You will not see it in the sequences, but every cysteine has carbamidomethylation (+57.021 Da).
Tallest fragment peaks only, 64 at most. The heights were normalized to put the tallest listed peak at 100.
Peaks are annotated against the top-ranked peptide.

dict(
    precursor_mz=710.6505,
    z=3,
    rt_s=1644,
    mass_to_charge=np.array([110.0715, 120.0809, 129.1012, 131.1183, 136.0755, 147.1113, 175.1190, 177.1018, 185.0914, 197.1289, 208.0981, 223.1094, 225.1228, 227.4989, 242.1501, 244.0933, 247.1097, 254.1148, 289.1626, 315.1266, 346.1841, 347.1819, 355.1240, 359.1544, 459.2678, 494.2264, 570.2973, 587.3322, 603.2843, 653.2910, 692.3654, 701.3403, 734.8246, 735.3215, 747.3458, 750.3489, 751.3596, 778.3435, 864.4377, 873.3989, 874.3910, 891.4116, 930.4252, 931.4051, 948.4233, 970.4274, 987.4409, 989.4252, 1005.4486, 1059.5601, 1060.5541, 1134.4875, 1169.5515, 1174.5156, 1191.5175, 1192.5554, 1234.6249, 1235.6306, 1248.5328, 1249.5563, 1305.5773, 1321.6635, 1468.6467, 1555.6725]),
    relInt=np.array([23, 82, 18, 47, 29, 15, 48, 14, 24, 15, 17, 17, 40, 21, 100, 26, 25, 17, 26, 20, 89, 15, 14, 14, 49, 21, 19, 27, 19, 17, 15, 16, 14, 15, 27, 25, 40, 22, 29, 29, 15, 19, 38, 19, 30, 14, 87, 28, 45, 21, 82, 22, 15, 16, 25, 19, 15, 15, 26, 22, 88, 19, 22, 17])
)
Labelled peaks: none
Matches: unidentified
Observed mass: 2128.930 Da

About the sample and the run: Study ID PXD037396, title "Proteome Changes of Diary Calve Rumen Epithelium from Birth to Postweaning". Biological source: Bos taurus. Protein cleavage by trypsin. Spectra were acquired by HCD fragmentation; the instrument was Q Exactive HF.